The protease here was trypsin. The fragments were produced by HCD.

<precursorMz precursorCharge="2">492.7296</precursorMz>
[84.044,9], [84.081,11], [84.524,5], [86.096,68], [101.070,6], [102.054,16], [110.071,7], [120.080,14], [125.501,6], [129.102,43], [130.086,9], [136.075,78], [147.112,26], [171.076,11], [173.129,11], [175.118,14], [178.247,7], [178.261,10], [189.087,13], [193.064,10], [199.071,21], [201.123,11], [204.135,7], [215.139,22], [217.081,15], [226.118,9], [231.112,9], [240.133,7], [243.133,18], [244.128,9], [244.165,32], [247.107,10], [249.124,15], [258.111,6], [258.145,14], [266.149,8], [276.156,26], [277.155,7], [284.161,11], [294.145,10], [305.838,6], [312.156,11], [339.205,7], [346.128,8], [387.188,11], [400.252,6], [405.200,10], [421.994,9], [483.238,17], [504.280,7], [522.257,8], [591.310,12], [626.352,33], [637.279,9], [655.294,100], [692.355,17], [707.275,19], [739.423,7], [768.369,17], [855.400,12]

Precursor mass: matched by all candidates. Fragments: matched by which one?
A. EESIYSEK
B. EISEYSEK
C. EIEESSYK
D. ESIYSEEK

D. Matched b and y ions by option: 4 for A, 5 for B, 3 for C and 7 for D.

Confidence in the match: 99%
Assigned peaks:
  84.044 imm E-H2O
  84.081 imm K-NH3
  86.096 imm L/I
  102.054 a1
  129.102 y1-H2O
  130.086 y1-NH3
  136.075 imm Y
  147.112 y1
  173.129 internal-SI-CO
  189.087 a2
  199.071 b2-H2O
  201.123 internal-SI
  217.081 b2
  258.145 y2-H2O
  276.156 y2
  277.155 internal-IY
  312.156 b3-H2O
  387.188 y3-H2O
  405.200 y3
  637.279 y5-H2O
  655.294 y5
  768.369 y6
  855.400 y7